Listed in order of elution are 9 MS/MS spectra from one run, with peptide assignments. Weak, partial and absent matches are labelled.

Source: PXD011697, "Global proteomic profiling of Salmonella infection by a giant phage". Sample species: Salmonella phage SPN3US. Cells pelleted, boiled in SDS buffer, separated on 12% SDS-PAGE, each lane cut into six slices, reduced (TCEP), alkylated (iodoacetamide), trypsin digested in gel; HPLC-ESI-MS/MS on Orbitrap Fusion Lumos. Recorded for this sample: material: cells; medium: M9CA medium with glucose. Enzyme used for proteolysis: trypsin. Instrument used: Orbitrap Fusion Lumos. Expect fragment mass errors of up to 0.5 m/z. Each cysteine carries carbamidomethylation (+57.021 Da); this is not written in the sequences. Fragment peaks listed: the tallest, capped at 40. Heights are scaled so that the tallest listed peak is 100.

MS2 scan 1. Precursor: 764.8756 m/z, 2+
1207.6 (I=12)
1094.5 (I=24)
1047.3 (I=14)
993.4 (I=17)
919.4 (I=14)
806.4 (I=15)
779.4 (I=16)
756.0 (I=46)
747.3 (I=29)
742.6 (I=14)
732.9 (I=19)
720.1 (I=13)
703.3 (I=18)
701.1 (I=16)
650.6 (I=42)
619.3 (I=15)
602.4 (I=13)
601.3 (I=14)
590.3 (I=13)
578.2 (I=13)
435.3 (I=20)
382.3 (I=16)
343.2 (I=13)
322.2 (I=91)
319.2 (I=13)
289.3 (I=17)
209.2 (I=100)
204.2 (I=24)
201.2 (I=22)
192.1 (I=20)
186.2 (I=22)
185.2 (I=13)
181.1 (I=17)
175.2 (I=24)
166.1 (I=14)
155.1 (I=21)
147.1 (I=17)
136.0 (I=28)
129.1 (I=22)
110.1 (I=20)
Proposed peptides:
1. AHLLTTLCGNEN[Deamidated]GK 98%
Matched intensity: 56%
Cleavages seen: 8 of 13
Peak assignments: imm H (110.1); y1-H2O (129.1); y1 (147.1); a2 (181.1); y2-H2O (186.2); b2-NH3 (192.1); y2 (204.2); b2 (209.2); y3 (319.2); b3 (322.2); b4 (435.3); y6-H2O (601.3); y6 or b6-H2O (619.3); p-H2O++ (756.0); y7 (779.4); y9 (993.4); y10 (1094.5); y11 (1207.6)

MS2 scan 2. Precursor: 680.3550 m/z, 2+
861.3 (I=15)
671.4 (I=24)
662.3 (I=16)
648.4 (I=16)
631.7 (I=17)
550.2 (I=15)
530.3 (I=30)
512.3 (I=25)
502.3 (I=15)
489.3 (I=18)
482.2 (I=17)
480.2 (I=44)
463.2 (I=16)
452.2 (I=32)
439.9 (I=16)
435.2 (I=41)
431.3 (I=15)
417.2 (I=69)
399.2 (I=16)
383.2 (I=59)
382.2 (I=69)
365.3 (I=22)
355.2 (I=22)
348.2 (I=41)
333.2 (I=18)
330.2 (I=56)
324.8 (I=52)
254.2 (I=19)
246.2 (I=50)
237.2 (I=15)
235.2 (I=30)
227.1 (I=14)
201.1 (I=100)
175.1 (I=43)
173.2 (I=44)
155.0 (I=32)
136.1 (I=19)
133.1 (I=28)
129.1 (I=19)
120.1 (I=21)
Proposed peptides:
1. [Delta:H(2)C(2)]-AGVEVDDRGFIR 85%
Matched intensity: 36%
Cleavages seen: 8 of 11
Peak assignments: imm F (120.1); b2 (155.0); y1 (175.1); b3 (254.2); a4 (355.2); b4-H2O (365.3); y6++ (382.2); y3-H2O (417.2); y3 (435.2); y7++ (439.9); b9++ (463.2); b5 (482.2); y8++ (489.3); y5 (648.4); p-H2O++ (671.4)

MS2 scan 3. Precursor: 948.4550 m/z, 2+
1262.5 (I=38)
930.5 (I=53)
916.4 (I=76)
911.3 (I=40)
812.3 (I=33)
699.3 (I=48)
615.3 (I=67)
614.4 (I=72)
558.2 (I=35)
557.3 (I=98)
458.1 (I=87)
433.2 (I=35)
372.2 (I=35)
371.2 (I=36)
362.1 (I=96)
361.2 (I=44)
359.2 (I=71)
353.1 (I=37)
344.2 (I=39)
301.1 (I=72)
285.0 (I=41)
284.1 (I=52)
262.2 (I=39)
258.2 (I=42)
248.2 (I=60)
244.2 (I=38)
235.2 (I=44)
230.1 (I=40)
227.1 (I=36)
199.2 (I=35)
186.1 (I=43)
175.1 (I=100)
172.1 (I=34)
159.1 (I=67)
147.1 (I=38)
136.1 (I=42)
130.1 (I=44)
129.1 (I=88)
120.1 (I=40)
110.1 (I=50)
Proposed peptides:
1. CSNVGFDWTTLGPVVDK picked at isotope +1 99%
Matched intensity: 38%
Cleavages seen: 7 of 16
Peak assignments: imm F (120.1); y1-H2O (129.1); y1 (147.1); imm W (159.1); b2-H2O (230.1); b2 (248.2); y2 (262.2); b3-H2O or y3-NH3 (344.2); y3 (361.2); b3 (362.1); a4 (433.2); y5 (557.3); y5 isotope (558.2); y6 (614.4)

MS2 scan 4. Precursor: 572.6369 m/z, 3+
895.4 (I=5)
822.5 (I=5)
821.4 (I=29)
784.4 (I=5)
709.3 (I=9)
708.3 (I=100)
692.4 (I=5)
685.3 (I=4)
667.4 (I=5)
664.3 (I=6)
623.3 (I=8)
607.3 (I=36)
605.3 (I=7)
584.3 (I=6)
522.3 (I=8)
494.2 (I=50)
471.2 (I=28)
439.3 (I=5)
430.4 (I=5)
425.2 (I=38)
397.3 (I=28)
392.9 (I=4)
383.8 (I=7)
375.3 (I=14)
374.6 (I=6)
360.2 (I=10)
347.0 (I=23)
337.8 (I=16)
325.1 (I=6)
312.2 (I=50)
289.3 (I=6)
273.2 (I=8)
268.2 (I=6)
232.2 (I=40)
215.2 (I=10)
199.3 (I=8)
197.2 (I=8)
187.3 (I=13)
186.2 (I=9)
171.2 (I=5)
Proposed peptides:
1. [Delta:H(2)C(2)]-LGDLPTSGQITLFDGR 90%
Matched intensity: 70%
Cleavages seen: 11 of 15
Peak assignments: b2 (197.2); y2 (232.2); b3 (312.2); b8-H2O++ (375.3); a4 (397.3); b4 (425.2); b9-H2O++ (439.3); y4 (494.2); b5 (522.3); b6-H2O (605.3); y5 (607.3); b6 (623.3); b13++ (685.3); b7-H2O (692.4); y6 (708.3); y6 isotope (709.3); y7 (821.4); y7 isotope (822.5); b9 (895.4)

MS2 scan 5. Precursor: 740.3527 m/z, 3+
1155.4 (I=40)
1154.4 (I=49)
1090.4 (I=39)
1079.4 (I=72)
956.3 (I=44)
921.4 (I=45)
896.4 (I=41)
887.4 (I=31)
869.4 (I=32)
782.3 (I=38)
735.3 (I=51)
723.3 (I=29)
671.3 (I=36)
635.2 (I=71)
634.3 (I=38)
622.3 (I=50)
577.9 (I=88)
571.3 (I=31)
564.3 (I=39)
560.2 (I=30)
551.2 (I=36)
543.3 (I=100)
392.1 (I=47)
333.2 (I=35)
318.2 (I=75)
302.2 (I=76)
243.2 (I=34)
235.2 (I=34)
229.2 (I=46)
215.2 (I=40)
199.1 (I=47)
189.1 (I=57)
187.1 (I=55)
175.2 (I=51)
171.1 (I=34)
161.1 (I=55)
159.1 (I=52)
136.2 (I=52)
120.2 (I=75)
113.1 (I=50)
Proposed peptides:
1. GMEIEYVELPTSSFAEM[Oxidation]IR picked at isotope +1 99%
Matched intensity: 44%
Cleavages seen: 12 of 18
Protein's organism: Salmonella phage
Peak assignments: imm F (120.2); imm Y (136.2); a2 (161.1); y1 (175.2); b2 (189.1); b3 (318.2); b5 (560.2); y4 (564.3); y10++ (577.9); y11++ (634.3); y5 (635.2); b6 (723.3); y6 (782.3); y7 (869.4); y8 (956.3); y10 (1154.4); y10 isotope (1155.4)

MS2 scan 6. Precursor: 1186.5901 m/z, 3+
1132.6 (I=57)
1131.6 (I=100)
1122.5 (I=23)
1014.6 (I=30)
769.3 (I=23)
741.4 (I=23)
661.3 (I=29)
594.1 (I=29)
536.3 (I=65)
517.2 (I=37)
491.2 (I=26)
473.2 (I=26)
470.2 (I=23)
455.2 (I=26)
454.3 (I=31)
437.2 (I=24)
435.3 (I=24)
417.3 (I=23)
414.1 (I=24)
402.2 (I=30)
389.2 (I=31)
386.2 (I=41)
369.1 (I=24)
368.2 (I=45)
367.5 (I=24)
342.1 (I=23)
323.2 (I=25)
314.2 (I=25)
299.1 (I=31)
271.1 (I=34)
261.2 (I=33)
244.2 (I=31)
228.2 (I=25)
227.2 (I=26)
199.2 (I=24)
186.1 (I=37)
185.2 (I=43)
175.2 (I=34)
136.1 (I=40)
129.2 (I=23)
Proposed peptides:
1. GGALSISVTGLETGEGVTINHGLM[Oxidation]DPSTTEVDLNR picked at isotope +1 60%
Peak assignments: y1 (175.2); y2-H2O (271.1); b4 (299.1); b5 (386.2); y3 (402.2); y4 (517.2); b13++ (594.1); y10 (1131.6); y10 isotope (1132.6)

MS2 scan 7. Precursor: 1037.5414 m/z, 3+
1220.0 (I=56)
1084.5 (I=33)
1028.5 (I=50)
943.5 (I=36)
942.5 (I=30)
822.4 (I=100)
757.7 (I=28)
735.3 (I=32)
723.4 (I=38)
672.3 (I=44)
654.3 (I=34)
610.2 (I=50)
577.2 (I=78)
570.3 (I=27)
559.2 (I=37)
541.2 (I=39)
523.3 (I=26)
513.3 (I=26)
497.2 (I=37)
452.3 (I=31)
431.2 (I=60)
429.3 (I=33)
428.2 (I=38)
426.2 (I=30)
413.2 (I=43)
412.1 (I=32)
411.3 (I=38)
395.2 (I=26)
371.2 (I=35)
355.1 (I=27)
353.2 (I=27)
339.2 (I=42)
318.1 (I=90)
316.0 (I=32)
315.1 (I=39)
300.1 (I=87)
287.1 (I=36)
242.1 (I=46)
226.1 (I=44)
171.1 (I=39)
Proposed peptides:
1. STELQLPSSPQLITTPTLW[Dioxidation]HLGTPFEGK 35%
Peak assignments: b3-H2O (300.1); b3 (318.1); b4-H2O (413.2); b4 (431.2); b5-H2O (541.2); b5 (559.2); y5 (577.2); b6-H2O (654.3); b6 (672.3); y19+++ (723.4); y7 (735.3); y13++ (757.7); b9 (943.5); y19++ (1084.5); y22++ (1220.0)

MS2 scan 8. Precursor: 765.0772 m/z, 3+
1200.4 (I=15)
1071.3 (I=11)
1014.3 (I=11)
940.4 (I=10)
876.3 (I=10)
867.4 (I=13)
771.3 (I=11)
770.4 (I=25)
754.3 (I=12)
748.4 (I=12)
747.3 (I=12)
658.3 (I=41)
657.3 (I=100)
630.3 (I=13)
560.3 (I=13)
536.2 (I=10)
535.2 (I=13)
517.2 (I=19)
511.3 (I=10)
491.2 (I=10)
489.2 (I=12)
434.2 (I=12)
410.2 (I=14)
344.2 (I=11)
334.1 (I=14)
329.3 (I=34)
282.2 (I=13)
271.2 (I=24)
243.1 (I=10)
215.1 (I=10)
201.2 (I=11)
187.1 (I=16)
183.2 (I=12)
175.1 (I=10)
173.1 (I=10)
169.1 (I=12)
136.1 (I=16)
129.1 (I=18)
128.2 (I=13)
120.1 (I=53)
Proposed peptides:
1. [Acetyl]-LDYTLKPMDFSGIIPALQTK 40%
Peak assignments: imm F (120.1); a1 (128.2); y1-H2O (129.1); imm Y (136.1); a2 (243.1); b2 (271.2); y6++ (329.3); b3 (434.2); y4 (489.2); b4-H2O (517.2); b4 (535.2); y5 (560.3); b5-H2O (630.3); y6 (657.3); y6 isotope (658.3); y7 (770.4); y7 isotope (771.3); b15++ (867.4); y9 (940.4)

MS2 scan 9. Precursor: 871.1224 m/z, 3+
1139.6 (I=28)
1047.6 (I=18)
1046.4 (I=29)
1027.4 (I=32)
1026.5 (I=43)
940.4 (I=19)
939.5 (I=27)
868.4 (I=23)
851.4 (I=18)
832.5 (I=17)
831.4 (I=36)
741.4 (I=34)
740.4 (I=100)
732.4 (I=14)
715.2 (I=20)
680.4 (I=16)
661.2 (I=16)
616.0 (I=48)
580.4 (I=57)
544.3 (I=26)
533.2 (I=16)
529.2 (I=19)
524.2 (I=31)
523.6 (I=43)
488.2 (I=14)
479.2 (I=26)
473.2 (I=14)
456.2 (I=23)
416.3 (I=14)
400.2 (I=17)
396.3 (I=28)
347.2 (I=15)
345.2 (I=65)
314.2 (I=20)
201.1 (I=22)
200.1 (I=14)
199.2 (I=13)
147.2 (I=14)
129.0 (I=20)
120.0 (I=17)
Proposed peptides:
1. QW[Dioxidation]WQAVSGALAELLSAQPVAQPTK 70%
2. QWW[Dioxidation]QAVSGALAELLSAQPVAQPTK 15%
Positional isomers that this scan does not fully resolve.
Peak assignments (top candidate): y1-H2O (129.0); y1 (147.2); y3 (345.2); b2 (347.2); b6++ (416.3); y4-NH3 (456.2); y4 (473.2); b8++ (488.2); b3 (533.2); y5 (544.3); b10++ (580.4); b11++ (616.0); b4 (661.2); b12++ (680.4); b5-NH3 (715.2); b5 (732.4); y7 (740.4); y7 isotope (741.4); b6 (831.4); b6 isotope (832.5); y8-NH3 (851.4); y8 (868.4); y9 (939.5); y10 (1026.5); y10 isotope (1027.4); b9 (1046.4); y11 (1139.6)